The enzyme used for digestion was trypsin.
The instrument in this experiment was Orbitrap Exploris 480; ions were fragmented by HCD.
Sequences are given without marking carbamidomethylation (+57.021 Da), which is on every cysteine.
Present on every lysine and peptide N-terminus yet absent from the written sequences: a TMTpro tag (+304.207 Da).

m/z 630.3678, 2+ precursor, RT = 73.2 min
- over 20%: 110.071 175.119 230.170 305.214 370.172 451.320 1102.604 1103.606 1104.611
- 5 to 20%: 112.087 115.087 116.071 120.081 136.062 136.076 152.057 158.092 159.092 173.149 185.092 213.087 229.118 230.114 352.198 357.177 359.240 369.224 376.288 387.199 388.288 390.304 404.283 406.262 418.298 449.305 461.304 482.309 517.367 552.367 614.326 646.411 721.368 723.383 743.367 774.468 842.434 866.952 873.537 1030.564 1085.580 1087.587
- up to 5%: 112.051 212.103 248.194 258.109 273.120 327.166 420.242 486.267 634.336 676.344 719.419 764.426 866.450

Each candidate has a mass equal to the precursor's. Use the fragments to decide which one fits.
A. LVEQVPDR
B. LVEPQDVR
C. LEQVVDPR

A fits best.

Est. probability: 99%
Ions assigned: imm(R-NH3) = 112.087, y1-NH3+ = 158.092, y1+ = 175.119, y2-NH3+ = 273.120, whole tag = 305.214, int(VEQ) = 357.177, y3-NH3+ = 370.172, y3+ = 387.199, a1+ = 390.304, b1+ = 418.298, y4+ = 486.267, b2+ = 517.367, y5+ = 614.326, b3+ = 646.411, y6+ = 743.367, b4+ = 774.468, y7+ = 842.434, b5+ = 873.537